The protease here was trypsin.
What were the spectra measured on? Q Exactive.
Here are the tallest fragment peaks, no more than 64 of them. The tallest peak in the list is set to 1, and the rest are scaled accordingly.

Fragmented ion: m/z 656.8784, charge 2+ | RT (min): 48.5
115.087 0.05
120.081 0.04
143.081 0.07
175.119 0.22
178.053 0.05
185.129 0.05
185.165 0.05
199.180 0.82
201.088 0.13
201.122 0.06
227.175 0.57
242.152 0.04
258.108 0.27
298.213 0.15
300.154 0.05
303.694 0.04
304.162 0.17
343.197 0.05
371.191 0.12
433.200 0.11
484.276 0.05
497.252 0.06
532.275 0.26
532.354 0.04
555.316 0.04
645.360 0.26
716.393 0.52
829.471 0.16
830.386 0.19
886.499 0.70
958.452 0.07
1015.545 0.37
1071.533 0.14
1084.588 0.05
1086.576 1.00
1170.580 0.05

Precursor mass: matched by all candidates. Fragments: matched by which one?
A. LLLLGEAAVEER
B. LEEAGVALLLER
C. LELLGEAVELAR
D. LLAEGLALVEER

Result: D, LLAEGLALVEER.

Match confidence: 0.99
Annotation: y1 at 175.12, int LA at 185.13, a2 at 199.18, int AE at 201.09, b2 at 227.18, int GLA at 242.15, int AEG at 258.11, b3 at 298.21, int EGL at 300.15, y2 at 304.16, int LAEG at 371.19, y3 at 433.20, b5 at 484.28, y4 at 532.28, y5 at 645.36, y6 at 716.39, y7 at 829.47, y8 at 886.50, y9 at 1015.55, y10 at 1086.58